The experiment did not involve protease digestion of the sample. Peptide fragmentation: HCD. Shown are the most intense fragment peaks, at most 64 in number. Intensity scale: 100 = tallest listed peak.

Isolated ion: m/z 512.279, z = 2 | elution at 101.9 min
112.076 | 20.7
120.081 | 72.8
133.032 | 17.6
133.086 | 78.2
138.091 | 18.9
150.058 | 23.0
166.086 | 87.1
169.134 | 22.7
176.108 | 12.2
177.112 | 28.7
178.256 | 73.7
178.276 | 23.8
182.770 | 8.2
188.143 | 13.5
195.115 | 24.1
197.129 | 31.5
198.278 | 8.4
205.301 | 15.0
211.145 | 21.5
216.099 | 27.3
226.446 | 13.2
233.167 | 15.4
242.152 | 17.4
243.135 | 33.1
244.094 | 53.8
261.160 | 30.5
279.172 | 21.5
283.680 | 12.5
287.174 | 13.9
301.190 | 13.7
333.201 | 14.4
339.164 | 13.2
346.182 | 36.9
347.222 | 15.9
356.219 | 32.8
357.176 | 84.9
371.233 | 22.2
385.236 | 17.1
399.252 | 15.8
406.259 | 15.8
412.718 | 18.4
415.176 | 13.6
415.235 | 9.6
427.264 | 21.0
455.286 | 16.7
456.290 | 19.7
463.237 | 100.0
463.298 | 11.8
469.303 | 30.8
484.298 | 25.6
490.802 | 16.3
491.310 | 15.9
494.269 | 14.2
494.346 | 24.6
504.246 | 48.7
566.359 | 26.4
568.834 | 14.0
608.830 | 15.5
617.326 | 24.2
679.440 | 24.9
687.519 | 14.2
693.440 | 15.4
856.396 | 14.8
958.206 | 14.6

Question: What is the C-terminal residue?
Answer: Phenylalanine (F)

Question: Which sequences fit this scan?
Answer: NEIFIQLF
Estimated confidence: firm, 98%

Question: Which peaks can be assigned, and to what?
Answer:
120.081	imm F
166.086	y1
216.099	a2
244.094	b2
261.160	y2-H2O
279.172	y2
339.164	b3-H2O
357.176	b3
504.246	b4
617.326	b5

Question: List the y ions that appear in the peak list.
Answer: y1 and y2.